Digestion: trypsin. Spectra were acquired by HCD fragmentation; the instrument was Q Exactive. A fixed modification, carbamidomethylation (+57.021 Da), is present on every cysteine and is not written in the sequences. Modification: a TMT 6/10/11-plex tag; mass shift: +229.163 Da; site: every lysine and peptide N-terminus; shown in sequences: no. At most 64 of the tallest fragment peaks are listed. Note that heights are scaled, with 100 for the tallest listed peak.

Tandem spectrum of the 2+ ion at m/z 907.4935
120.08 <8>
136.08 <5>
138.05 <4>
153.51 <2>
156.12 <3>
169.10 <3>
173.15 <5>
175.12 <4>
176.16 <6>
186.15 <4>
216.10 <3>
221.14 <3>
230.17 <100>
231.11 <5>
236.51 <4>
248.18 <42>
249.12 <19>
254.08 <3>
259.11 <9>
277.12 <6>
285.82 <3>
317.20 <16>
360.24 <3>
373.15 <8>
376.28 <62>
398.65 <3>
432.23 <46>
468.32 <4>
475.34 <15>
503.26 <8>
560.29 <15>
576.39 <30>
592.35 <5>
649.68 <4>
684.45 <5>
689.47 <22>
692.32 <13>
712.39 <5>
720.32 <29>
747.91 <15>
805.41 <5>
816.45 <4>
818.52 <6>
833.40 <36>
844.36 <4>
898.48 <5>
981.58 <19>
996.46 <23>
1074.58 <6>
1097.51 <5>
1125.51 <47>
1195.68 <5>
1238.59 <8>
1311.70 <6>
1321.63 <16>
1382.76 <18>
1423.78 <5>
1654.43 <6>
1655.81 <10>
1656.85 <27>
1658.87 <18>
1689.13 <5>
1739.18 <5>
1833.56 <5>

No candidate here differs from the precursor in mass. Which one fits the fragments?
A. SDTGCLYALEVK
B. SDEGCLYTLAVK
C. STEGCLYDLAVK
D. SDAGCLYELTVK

Choose D, SDAGCLYELTVK. Counting the matched b and y ions gives 6 for A, 5 for B, 3 for C and 16 for D.

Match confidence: confident
Peak assignments:
136.08 imm. Y
230.17 intact tag
317.20 b1+
376.28 y1+
432.23 b2+
475.34 y2+
503.26 b3+
560.29 b4+
576.39 y3+
689.47 y4+
692.32 a5+
720.32 b5+
805.41 a6+
818.52 y5+
833.40 b6+
898.48 parent-H2O++
981.58 y6+
996.46 b7+
1097.51 a8+
1125.51 b8+
1238.59 b9+
1321.63 b10-H2O+
1382.76 y10+